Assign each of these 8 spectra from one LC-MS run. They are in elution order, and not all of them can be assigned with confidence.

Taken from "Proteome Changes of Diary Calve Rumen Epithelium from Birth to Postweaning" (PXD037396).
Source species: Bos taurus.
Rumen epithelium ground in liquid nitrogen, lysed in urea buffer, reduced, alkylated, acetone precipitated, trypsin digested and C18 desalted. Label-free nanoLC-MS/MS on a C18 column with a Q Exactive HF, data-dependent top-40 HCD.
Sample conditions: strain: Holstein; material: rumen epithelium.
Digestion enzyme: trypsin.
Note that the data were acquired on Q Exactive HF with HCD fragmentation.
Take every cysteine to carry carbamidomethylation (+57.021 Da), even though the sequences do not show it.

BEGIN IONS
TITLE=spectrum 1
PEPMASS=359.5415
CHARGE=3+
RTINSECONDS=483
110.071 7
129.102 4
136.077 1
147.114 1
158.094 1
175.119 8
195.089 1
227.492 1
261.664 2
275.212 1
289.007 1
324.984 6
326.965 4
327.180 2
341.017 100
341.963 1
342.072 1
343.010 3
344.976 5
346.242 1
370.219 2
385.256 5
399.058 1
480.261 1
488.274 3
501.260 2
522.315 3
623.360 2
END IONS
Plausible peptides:
- NRVMMVAKK (0.90)
Modifications: none | Elemental formula: C45H85N15O11S2 | Mass error: +3.0 ppm | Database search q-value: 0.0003 | Neutral mass: 1075.603 Da
Explained peaks: y1-H2O = 129.102; b4 = 501.260; b3 = 370.219; b2^2 = 136.077; y1 = 147.114; y3 = 346.242; y2 = 275.212

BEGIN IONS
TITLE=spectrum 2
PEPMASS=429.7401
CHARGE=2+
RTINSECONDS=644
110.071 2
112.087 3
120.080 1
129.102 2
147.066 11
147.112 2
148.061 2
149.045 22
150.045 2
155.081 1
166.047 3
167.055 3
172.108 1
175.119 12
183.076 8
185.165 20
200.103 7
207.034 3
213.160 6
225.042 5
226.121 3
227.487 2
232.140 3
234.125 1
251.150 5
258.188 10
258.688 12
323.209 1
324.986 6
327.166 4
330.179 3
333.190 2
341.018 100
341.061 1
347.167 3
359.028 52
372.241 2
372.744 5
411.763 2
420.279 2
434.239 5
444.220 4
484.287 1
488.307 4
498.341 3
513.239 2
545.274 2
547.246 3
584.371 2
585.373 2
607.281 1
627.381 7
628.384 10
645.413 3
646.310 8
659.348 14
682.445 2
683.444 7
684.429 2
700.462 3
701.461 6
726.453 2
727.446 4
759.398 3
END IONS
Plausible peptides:
- VLVEQDR (0.90)
Modifications: none | Elemental formula: C36H63N11O13 | Mass error: +5.8 ppm | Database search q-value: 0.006 | Neutral mass: 857.466 Da
Explained peaks: a2 = 185.165; y1 = 175.119; y5 = 646.310; b2 = 213.160; y6 = 759.398; y4 = 547.246; R-NH3 immonium = 112.087

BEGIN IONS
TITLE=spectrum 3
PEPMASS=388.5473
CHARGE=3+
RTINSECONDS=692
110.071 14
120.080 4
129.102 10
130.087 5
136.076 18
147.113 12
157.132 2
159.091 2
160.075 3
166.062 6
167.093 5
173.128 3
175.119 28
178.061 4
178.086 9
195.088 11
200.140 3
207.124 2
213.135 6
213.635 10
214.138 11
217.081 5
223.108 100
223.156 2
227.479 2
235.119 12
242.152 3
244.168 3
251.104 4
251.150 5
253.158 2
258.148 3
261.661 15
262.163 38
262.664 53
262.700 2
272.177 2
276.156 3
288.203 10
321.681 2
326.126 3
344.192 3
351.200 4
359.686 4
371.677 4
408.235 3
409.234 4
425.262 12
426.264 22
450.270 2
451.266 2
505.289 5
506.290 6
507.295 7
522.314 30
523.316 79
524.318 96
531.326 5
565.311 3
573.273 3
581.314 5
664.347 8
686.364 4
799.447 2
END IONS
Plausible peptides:
- NLHLISSHSR (0.65)
Neutral mass: 1162.620 Da
Explained peaks: y1 = 175.119; H immonium = 110.071; y6 = 686.364; y5 = 573.273; a2 = 200.140; y7 = 799.447

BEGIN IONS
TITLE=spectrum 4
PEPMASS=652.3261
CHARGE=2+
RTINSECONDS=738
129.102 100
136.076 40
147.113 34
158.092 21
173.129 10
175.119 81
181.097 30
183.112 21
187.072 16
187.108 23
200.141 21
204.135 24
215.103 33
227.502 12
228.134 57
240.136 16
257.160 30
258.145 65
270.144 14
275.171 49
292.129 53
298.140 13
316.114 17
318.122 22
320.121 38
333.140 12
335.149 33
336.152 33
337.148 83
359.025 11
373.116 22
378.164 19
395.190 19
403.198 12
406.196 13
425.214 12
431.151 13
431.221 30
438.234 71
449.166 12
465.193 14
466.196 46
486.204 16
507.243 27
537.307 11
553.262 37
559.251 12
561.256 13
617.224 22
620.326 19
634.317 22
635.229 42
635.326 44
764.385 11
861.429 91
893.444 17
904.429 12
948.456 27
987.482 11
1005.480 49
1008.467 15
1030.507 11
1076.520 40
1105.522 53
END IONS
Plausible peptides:
- AGVAGSPEASVSGSK (0.99)
Modifications: none | Elemental formula: C53H90N16O22 | Mass error: -3.0 ppm | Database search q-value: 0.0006 | Neutral mass: 1302.638 Da
Explained peaks: y1-H2O = 129.102; y9 = 861.429; int(ASV) = 258.145; b3 = 228.134; y11 = 1005.480; y7 = 635.326; y12 = 1076.520; y1 = 147.113; y9^2 = 431.221; y10 = 948.456; a3 = 200.141; int(ASV-H2O) = 240.136; int(PEA) = 298.140; b6-H2O = 425.214; y11-H2O = 987.482; y8 = 764.385

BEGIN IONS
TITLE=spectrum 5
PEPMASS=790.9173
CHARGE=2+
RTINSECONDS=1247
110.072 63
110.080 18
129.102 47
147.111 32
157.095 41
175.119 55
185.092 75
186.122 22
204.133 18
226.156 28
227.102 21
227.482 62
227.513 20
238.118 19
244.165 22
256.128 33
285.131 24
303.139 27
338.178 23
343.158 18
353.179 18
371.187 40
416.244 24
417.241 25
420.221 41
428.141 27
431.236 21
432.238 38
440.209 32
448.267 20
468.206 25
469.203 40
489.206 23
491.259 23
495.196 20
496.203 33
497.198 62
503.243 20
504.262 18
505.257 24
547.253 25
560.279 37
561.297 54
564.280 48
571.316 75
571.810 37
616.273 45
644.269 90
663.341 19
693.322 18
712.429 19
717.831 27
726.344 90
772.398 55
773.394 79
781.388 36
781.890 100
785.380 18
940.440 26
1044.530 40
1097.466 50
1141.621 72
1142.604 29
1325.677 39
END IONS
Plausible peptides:
- SPAPSPGTSSPQLQVK (0.90)
Modifications: none | Elemental formula: C68H113N19O24 | Mass error: -0.3 ppm | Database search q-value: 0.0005 | Neutral mass: 1579.820 Da
Explained peaks: y11^2 = 571.316; b2 = 185.092; y11 = 1141.621; y1-H2O = 129.102; a2 = 157.095; y13 = 1325.677; b3 = 256.128; b5 = 440.209; y1 = 147.111; y13^2 = 663.341; y6 = 712.429; b3-H2O = 238.118; b4 = 353.179

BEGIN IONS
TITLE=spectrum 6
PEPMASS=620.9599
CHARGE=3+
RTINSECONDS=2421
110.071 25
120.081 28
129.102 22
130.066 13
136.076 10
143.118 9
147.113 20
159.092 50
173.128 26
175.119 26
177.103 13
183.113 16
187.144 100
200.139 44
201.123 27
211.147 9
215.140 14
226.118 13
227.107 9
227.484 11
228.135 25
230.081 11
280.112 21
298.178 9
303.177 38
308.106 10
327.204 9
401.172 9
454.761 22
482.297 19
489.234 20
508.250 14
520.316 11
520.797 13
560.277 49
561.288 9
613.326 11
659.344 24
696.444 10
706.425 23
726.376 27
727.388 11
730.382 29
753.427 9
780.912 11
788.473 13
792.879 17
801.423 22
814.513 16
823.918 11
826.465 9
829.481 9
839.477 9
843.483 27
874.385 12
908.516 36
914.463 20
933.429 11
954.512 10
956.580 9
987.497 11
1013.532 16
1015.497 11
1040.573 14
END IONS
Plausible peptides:
- LSDATEEGAWAAVAADQR (0.99)
Modifications: none | Elemental formula: C78H121N23O30 | Mass error: -3.8 ppm | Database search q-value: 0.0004 | Neutral mass: 1859.858 Da
Explained peaks: W immonium = 159.092; y5 = 560.277; y2 = 303.177; y7 = 730.382; b2 = 201.123; y1 = 175.119; a2 = 173.128; y6 = 659.344; y8 = 801.423; b2-H2O = 183.113; y9 = 987.497

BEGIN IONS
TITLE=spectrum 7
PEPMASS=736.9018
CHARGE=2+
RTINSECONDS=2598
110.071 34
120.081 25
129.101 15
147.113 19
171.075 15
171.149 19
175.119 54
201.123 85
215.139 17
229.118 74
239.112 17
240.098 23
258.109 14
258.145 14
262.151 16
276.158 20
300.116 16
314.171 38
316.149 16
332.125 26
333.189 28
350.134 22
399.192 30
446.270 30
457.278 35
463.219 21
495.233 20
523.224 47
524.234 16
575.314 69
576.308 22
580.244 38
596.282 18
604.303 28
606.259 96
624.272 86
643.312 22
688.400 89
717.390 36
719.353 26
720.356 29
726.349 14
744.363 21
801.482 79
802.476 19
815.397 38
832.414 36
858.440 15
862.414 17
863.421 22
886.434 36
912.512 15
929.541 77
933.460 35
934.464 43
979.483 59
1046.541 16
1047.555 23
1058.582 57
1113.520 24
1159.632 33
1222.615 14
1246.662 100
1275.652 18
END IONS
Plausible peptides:
- VVDLLATDADVVSR (0.90)
Modifications: none | Elemental formula: C63H109N17O23 | Mass error: +0.6 ppm | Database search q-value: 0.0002 | Neutral mass: 1471.789 Da
Explained peaks: y5 = 575.314; y1 = 175.119; b3 = 314.171; y9 = 933.460; y11 = 1159.632; a2 = 171.149; y10 = 1046.541; y2 = 262.151

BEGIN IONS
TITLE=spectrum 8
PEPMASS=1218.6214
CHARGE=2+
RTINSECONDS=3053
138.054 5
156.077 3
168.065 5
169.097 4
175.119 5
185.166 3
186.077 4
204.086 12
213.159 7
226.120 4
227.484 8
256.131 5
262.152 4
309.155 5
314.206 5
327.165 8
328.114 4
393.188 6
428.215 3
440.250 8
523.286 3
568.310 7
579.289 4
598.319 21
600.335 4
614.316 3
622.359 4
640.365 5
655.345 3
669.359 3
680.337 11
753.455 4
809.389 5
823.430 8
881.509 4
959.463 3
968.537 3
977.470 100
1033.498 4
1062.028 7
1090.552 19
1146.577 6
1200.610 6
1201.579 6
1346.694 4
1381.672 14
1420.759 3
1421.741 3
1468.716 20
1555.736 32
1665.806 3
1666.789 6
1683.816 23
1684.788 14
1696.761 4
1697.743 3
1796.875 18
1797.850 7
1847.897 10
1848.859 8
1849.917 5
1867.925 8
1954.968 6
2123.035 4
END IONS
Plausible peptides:
- VLTPASALQSSYQIPAETSVMSR (0.99)
Modifications: none | Elemental formula: C105H174N28O36S | Mass error: -3.4 ppm | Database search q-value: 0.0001 | Neutral mass: 2435.228 Da
Explained peaks: y9 = 977.470; y14 = 1555.736; y15 = 1683.816; y13 = 1468.716; y10 = 1090.552; y16 = 1796.875; y12 = 1381.672; y6 = 680.337; int(PASA) = 327.165; y17 = 1867.925; int(PASAL) = 440.250; b2 = 213.159; int(PASALQ) = 568.310; y20^2 = 1062.028; y15-NH3 = 1666.789; y3 = 393.188; y18 = 1954.968; y11-NH3 = 1201.579; b12-H2O = 1200.610; y17-H2O = 1849.917; y7 = 809.389; y1 = 175.119; int(PAS) = 256.131; b7 = 640.365; b3 = 314.206; y20 = 2123.035; int(PA) = 169.097; b7-H2O = 622.359; b8 = 753.455; y2 = 262.152; y5 = 579.289; b9 = 881.509; b13 = 1346.694; y15-H2O = 1665.806; a2 = 185.166; y9-H2O = 959.463; b10 = 968.537